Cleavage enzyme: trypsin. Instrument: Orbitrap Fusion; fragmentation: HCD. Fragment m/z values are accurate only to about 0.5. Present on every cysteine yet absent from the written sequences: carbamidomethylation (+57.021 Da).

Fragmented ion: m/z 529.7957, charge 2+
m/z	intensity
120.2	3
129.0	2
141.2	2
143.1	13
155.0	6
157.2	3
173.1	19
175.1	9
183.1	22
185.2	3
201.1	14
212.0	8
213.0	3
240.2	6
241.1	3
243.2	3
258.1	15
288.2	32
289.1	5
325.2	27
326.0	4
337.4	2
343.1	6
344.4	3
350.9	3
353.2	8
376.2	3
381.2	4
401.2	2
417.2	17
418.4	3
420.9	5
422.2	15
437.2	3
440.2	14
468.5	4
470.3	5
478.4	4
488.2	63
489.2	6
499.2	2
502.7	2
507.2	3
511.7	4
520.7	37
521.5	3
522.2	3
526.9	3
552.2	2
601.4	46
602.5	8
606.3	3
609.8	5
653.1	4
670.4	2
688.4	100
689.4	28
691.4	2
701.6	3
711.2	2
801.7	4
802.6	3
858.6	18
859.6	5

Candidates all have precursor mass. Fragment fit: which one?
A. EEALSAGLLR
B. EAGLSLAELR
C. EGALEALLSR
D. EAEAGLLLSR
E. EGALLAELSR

B.

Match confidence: 0.99
Fragment assignments: y1-H2O 157.2 | a2 173.1 | y1 175.1 | b2-H2O 183.1 | b2 201.1 | b3 258.1 | y2 288.2 | a4 343.1 | b4-H2O 353.2 | y3 417.2 | b5-H2O 440.2 | y4-H2O 470.3 | y4 488.2 | y4 isotope 489.2 | precursor-H2O++ 520.7 | y5 601.4 | y5 isotope 602.5 | y6-H2O 670.4 | y6 688.4 | y6 isotope 689.4 | y8 858.6 | y8 isotope 859.6